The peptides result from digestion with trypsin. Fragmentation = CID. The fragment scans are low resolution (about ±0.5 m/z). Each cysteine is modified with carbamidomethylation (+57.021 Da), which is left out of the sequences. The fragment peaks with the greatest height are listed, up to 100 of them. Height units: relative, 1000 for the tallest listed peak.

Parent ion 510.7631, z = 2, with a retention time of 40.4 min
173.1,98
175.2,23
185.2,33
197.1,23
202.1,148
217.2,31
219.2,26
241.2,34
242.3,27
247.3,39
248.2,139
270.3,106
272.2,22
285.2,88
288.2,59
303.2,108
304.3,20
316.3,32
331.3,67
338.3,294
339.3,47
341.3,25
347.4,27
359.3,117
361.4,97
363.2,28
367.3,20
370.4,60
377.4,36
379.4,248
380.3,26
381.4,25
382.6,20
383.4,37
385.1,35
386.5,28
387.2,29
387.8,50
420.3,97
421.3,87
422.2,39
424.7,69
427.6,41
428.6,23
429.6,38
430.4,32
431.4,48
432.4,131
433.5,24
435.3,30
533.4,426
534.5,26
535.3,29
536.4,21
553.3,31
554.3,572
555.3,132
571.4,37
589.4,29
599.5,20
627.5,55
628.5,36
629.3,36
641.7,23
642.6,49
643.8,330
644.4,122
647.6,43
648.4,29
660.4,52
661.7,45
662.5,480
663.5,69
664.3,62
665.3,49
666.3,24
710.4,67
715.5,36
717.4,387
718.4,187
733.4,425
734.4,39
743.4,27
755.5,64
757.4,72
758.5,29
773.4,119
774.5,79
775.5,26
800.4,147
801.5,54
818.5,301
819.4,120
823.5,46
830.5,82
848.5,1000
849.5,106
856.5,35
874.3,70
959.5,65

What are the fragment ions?
173.1  b2
248.2  y2
270.3  b3-H2O
288.2  b3
331.3  a4
341.3  b4-H2O
359.3  b4
361.4  y3
432.4  y4
433.5  y4 13C
533.4  y5
534.5  y5 13C
571.4  b6-H2O
589.4  b6
644.4  y6-H2O
660.4  b7
662.5  y6
663.5  y6 13C
715.5  y7-H2O
733.4  y7
734.4  y7 13C
755.5  b8-H2O
773.4  b8
830.5  y8-H2O
848.5  y8
849.5  y8 13C
856.5  b9-H2O

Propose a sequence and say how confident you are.
ATDAETAITK [99%]

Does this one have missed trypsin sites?
Zero missed sites.

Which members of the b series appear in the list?
b2, b3, b4, b6, b7 and b8.